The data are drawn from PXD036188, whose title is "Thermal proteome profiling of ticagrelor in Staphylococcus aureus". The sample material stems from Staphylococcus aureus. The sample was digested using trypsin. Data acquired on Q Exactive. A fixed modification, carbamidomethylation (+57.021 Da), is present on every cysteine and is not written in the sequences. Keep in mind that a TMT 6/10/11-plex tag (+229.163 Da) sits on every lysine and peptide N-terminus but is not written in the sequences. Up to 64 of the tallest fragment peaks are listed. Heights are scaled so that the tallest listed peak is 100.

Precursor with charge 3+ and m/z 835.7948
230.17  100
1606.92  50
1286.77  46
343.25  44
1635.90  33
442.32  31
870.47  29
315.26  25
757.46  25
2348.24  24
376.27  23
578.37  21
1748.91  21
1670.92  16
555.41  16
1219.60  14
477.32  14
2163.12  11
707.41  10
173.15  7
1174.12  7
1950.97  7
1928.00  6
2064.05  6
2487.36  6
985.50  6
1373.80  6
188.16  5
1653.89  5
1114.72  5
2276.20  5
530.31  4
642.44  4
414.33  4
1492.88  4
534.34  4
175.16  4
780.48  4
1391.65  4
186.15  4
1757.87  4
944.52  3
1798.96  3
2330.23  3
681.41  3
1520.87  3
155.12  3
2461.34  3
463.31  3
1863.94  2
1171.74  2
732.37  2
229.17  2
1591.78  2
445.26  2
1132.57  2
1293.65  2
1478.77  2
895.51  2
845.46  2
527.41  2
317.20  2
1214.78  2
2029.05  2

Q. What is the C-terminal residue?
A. Lysine, written K.

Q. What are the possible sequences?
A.
* IVISDKGDSFDYETTK [0.99]

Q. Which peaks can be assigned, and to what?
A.
y1 376.27
y2 477.32
y3 578.37
y4 707.41
y5 870.47
y6 985.50
y7 1132.57
y8 1219.60
y10 1391.65
y11 1748.91
y12 1863.94
y13 1950.97
y14 2064.05
y15 2163.12
b1 343.25
b2 442.32
b3 555.41
b4 642.44
b5 757.46
b6 1114.72
b7 1171.74
b8 1286.77
b9 1373.80
b10 1520.87
b11 1635.90
b12 1798.96
b13 1928.00
b14 2029.05
a1 315.26
a2 414.33
a3 527.41
a10 1492.88
internal DKG 530.31
intact tag 230.17